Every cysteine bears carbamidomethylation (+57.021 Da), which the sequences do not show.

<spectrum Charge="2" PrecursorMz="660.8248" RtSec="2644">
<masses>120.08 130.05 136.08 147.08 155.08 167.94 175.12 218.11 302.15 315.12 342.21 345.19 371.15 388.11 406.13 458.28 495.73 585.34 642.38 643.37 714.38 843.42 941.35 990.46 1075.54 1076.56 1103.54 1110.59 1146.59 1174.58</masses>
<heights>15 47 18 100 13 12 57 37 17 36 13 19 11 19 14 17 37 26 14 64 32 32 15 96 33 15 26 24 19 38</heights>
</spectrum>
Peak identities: y1 at 147.08 | y2 at 218.11 | b5 at 585.34 | b6 at 714.38 | b7 at 843.42 | b8 at 990.46 | b8(2+) at 495.73 | b9 at 1103.54 | b10 at 1174.58 | y1-NH3 at 130.05 | a9 at 1075.54 | int. EEM(+15.99) at 406.13
Candidate: RVDTLEEM(+15.99)LAQ
Match probability: 99%
PTMs: oxidation on M8; Elemental formula: C54H93N15O21S; Mass error: -3.1 ppm; Cleavages seen: 6 of 10; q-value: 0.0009; Source protein: Formate dehydrogenase (AO090701000046, Q2U9F8); Position in protein: 207-217; Protein's organism: Aspergillus oryzae; Observed mass: 1319.635 Da; Peptide ends: one end was not made by the enzyme

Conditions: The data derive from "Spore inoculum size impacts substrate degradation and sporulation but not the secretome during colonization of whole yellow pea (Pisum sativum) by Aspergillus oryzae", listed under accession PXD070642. Species listed for the study: Lathyrus oleraceus and Aspergillus oryzae RIB40. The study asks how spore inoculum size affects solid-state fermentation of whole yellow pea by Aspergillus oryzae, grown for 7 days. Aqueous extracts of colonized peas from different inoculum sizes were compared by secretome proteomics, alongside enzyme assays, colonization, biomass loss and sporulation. Sample details: material: aqueous extract of colonized pea; time: 7 days; medium: whole yellow pea (solid-state fermentation). Proteins were proteolysed with trypsin. The peptides were measured on Orbitrap Exploris 480.